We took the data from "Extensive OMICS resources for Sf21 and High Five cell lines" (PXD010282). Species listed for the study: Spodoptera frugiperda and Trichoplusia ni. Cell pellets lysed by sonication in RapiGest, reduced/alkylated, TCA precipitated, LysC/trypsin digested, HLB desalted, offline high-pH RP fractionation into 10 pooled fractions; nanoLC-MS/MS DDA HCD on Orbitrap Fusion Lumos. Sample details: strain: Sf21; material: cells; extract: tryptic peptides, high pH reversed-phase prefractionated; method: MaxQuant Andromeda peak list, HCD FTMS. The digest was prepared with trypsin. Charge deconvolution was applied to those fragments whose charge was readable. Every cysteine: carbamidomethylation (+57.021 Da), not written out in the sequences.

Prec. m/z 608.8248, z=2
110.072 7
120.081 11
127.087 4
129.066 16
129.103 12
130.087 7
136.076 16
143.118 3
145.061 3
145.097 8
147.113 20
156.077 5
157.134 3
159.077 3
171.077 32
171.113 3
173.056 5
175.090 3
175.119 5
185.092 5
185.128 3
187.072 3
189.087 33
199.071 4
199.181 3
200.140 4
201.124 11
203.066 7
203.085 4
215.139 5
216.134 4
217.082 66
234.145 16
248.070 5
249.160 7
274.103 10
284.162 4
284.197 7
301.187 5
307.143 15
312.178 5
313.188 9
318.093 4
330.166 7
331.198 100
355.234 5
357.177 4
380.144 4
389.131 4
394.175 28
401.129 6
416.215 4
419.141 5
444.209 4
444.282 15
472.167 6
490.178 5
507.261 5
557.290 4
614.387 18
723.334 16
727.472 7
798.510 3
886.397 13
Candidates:
  TDSDAIGIIPSK 0.99
Molecular formula: C52H89N13O20
Calculated monoisotopic mass: 1215.6347 Da
Mass error: +0.3 ppm
Intensity explained: 60%
Bonds covered: 8 of 11
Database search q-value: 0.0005
Neutral mass: 1215.635 Da
Stretches of unproven order: T1-D2, S3-D4, G7-I8
Assignments:
331.198	y3+
217.082	b2+
189.087	a2+
147.113	y1+
614.387	y6+
234.145	y2+
444.282	y4+
129.103	y1-H2O+
274.103	int(SDA)
313.188	y3-H2O+
130.087	y1-NH3+
203.066	int(DS)
284.197	int(IGI)
727.472	y7+
401.129	b4-H2O+
472.167	b5-H2O+
185.092	int(PS)
490.178	b5+
355.234	y7-H2O++
419.141	b4+
389.131	int(DSDA)
216.134	y2-H2O+
357.177	int(DAIG)
318.093	int(DSD)
199.071	b2-H2O+
187.072	int(DA)
798.510	y8+
159.077	int(DA-CO)
185.128	int(AI)
157.134	int(AI-CO)
143.118	int(IG-CO)
171.113	int(IG)